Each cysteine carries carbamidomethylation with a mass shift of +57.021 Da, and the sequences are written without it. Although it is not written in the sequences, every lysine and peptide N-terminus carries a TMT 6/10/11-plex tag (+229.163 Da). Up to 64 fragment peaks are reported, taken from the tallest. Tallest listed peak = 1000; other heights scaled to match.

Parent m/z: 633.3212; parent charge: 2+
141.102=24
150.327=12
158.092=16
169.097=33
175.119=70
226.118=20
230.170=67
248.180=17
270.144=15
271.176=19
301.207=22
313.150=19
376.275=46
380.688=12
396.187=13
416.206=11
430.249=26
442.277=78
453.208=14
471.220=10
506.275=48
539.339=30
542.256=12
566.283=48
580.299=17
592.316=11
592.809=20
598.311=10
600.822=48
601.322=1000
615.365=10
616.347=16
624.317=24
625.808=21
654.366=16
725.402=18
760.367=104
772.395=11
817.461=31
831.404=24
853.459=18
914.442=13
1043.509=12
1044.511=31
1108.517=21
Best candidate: AESQDAM(ox)LR
How sure: secure, 99%
Modified residues: oxidation on M7
Chemical formula: C48[13C]4H89N14[15N]O19S
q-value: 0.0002
Measured neutral mass: 1264.628 Da
Residues whose order the peaks leave open: S3-D5, M7-L8
Peak identities: 601.322 precursor-CH4SO²⁺, 760.367 b5, 442.277 y4-CH4SO, 175.119 y1, 230.170 intact tag, 506.275 y4, 430.249 b2, 831.404 b6, 624.317 precursor-H2O²⁺, 301.207 b1, 271.176 y2-NH3, 158.092 y1-NH3, 914.442 b7-CH4SO, 772.395 y7-CH4SO

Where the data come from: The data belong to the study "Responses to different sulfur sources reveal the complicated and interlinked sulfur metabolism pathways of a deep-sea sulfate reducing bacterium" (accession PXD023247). Material from Oceanidesulfovibrio marinus was analysed. Sample details: run type: fraction series; strain: CS1; material: cells. Proteins were digested with trypsin. Run on Q Exactive Plus, fragmented with HCD.